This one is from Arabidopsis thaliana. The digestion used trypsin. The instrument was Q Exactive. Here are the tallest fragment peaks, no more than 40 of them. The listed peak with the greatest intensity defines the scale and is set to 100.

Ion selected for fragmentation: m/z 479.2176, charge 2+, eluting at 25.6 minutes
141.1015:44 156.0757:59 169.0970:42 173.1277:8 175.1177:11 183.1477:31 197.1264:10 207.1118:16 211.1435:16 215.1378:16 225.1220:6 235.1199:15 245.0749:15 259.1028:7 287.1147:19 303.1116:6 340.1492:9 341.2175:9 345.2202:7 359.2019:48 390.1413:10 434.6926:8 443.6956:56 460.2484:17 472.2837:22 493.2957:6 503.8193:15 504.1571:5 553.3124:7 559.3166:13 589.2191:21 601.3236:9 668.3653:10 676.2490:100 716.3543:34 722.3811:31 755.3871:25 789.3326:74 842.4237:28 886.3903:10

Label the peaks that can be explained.
a2 141.10
y1 156.08
b2 169.10
int(PL-CO) 183.15
int(PL) 211.14
int(SGN) 259.10
y2 287.11
int(GNM) 303.11
int(SGNM) 390.14
y8-H2O 2+ 434.69
y8 2+ 443.70
y5 589.22
y6 676.25
y7 789.33
y8 886.39

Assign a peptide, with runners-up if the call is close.
APLSGNMMH (confidence 99%)

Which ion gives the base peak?
m/z: 676.2490 | Ion: y6 | Description: the last 6 residues (SGNMMH), charge 1+

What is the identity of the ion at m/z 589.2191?
The ion y5 accounts for m/z 589.2191: the last 5 residues (GNMMH), charge 1+.

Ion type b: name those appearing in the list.
b2.